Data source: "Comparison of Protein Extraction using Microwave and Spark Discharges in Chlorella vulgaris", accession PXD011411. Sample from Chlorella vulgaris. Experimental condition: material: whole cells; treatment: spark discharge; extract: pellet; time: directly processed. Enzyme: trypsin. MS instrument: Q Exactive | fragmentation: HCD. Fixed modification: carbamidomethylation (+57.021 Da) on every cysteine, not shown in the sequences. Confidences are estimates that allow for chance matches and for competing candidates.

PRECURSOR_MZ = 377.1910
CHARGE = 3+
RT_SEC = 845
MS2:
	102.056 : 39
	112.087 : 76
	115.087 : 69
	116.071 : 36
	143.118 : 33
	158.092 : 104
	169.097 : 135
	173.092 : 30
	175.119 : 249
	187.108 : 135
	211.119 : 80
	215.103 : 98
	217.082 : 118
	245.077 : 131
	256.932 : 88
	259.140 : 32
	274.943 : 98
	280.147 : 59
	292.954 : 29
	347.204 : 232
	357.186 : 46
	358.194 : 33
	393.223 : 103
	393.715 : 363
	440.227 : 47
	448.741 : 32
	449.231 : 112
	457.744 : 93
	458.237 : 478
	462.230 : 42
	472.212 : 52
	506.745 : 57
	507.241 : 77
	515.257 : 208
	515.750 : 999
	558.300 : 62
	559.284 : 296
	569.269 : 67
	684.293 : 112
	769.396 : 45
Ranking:
- VDEARPN[+0.9840]ATR: secure
Precursor mass error: -1.0 ppm | Share of listed intensity explained: 76% | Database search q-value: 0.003 | Species: Chlorella vulgaris
Peak labels:
- y9(2+), 515.750
- y8(2+), 458.237
- y7(2+), 393.715
- y5, 559.284
- y1, 175.119
- y3, 347.204
- a2, 187.108
- internal DE, 245.077
- internal DE-CO, 217.082
- y8-H2O(2+), 449.231
- y1-NH3, 158.092
- b2, 215.103
- y9-NH3(2+), 507.241
- immonium R-NH3, 112.087
- y5(2+), 280.147
- y9-H2O(2+), 506.745
- internal DEAR, 472.212
- internal ARPN[+0.9840], 440.227
- internal EAR, 357.186
- y7-NH3, 769.396
- y4, 462.230
- immonium E, 102.056
- y6(2+), 358.194
- y2-NH3, 259.140
- internal AT, 173.092